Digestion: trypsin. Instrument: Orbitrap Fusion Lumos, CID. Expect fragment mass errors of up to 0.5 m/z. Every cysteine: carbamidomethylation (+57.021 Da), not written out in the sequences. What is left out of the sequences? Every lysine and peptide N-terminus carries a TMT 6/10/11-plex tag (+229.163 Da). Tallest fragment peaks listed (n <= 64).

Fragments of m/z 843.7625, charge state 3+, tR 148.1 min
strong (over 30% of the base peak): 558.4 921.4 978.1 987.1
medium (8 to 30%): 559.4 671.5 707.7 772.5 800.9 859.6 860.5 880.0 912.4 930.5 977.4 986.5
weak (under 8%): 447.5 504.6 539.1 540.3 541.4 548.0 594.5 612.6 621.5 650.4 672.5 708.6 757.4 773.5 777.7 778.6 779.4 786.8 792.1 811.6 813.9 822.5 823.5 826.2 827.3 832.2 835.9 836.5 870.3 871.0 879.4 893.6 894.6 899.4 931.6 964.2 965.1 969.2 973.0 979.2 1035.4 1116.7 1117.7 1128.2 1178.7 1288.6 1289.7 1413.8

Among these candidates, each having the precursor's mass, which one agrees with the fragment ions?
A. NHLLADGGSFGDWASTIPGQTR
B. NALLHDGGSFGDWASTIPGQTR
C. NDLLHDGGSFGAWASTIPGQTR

Choice A (NHLLADGGSFGDWASTIPGQTR). A count of matched b and y ions gives 22 for A, 20 for B and 16 for C.

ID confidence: 0.99
What each peak is: 541.4: y5-17 | 548.0: b9^2 | 558.4: y5 | 559.4: y5 isotope | 594.5: b3 | 671.5: y6 | 672.5: y6 isotope | 707.7: b12^2 | 772.5: y7 | 773.5: y7 isotope | 778.6: b5 | 779.4: b5 isotope | 800.9: b13^2 | 859.6: y8 | 860.5: y8 isotope | 879.4: b15^2 | 893.6: b6 | 894.6: b6 isotope | 912.4: y18^2 | 921.4: b16-18^2 or b16-17^2 | 977.4: b17-18^2 | 986.5: b17^2 | 1116.7: y10 | 1117.7: y10 isotope | 1288.6: y12 | 1413.8: b12